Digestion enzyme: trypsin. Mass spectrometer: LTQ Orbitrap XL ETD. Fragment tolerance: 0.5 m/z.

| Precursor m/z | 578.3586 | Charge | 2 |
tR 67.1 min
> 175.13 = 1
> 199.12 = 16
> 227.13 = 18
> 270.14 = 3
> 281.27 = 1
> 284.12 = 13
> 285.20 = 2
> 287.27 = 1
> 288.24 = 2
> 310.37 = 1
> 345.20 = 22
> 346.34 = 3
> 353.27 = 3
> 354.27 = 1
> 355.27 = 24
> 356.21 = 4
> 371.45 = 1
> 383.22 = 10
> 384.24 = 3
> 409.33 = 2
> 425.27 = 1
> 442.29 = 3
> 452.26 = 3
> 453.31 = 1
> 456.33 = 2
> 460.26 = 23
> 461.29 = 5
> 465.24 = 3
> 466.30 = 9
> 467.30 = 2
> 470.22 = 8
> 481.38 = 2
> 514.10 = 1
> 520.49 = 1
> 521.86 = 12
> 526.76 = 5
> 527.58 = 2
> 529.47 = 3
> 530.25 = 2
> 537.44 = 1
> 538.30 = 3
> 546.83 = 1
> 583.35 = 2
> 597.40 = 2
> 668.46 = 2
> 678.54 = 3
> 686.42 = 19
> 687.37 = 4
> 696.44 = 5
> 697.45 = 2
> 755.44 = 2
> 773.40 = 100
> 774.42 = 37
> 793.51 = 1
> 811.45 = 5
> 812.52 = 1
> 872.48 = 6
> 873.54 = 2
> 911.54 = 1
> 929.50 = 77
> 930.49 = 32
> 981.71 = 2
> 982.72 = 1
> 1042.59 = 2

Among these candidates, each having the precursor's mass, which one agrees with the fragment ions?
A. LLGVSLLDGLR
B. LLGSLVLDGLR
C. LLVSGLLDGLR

Answer: A (LLGVSLLDGLR). Counting the matched b and y ions gives 20 for A, 17 for B and 16 for C.

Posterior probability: 0.99
Matched peaks: y7+ = 773.40; y9+ = 929.50; y7+ iso1 = 774.42; y9+ iso1 = 930.49; a4+ = 355.27; y4+ = 460.26; y3+ = 345.20; y6+ = 686.42; b2+ = 227.13; a2+ = 199.12; b3+ = 284.12; y10++ = 521.86; b4+ = 383.22; b5+ = 470.22; y8+ = 872.48; b7+ = 696.44; y4+ iso1 = 461.29; b8+ = 811.45; y6+ iso1 = 687.37; b5-H2O+ = 452.26; y9++ = 465.24; y2-H2O+ = 270.14; b4+ iso1 = 384.24; b7-H2O+ = 678.54; b10+ = 981.71; y7-H2O+ = 755.44; b6+ = 583.35; y8+ iso1 = 873.54; b7+ iso1 = 697.45; b8+ iso1 = 812.52; b10+ iso1 = 982.72; b5-H2O+ iso1 = 453.31; y1+ = 175.13